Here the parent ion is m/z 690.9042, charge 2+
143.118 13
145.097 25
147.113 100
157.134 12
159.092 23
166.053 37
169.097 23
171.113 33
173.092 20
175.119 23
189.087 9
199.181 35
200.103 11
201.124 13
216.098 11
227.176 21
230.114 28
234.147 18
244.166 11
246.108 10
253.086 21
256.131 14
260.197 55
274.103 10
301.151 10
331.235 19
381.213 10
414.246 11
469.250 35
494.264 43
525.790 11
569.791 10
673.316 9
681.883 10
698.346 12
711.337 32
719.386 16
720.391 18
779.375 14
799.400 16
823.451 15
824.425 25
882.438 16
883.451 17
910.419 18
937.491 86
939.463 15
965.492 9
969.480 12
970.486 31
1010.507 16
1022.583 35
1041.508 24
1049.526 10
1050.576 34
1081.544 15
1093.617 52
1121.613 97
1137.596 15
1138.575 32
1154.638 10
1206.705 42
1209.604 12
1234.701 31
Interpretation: LIYRNYNLALK (weak); alternatively IIYRNYNLALK (weak)
The sequence fits with Ile and with Leu.
Measured neutral mass: 1379.794 Da
Peak labels, taking the likeliest candidate:
| m/z | ion |
|---|---|
| 147.113 | y1 |
| 199.181 | a2 |
| 227.176 | b2 |
| 260.197 | y2 |
| 331.235 | y3 |
| 469.250 | b7^2 |
| 525.790 | b8^2 |
| 823.451 | b6 |
| 937.491 | b7 |
| 1022.583 | a8 |
| 1050.576 | b8 |
| 1093.617 | a9 |
| 1121.613 | b9 |
| 1154.638 | y9 |
| 1206.705 | a10 |
| 1234.701 | b10 |

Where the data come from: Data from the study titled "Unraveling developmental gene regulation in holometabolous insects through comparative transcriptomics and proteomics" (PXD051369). Sample from Bombyx mori. Sample details: material: whole animal; time: pupa, day 3 post-pupation; stage: pupa. Digest: trypsin. Spectra from Orbitrap Exploris 480, fragmentation method HCD.